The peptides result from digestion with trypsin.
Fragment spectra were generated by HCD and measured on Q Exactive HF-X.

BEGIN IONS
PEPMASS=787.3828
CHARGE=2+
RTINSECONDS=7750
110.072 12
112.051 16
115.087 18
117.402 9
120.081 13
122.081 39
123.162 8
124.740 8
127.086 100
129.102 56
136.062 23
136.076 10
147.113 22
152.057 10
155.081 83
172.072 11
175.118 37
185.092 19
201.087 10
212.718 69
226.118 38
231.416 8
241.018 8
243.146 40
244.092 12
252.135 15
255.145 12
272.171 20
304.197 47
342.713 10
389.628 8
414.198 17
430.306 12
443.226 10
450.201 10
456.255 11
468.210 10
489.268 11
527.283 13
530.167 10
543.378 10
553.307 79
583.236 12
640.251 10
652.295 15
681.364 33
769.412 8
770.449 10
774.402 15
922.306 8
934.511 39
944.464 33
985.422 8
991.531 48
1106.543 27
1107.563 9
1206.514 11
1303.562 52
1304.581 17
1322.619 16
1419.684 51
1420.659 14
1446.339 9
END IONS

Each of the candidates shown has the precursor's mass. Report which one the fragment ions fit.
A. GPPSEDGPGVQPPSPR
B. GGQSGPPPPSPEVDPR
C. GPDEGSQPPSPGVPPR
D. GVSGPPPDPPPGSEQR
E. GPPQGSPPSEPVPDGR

Choice A (GPPSEDGPGVQPPSPR). Ion types: b and y; matched: 15 for A, 2 for B, 4 for C, 1 for D and 5 for E.

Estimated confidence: firm
What each peak is: y1 175.118 | y2 272.171 | y4 456.255 | y5 553.307 | y6 681.364 | y9 934.511 | y10 991.531 | y11 1106.543 | y13 1322.619 | y14 1419.684 | b2 155.081 | b3 252.135 | b5 468.210 | b6 583.236 | b7 640.251 | y2-NH3 255.145 | b5-H2O 450.201 | a2 127.086 | PS internal 185.092 | QP internal 226.118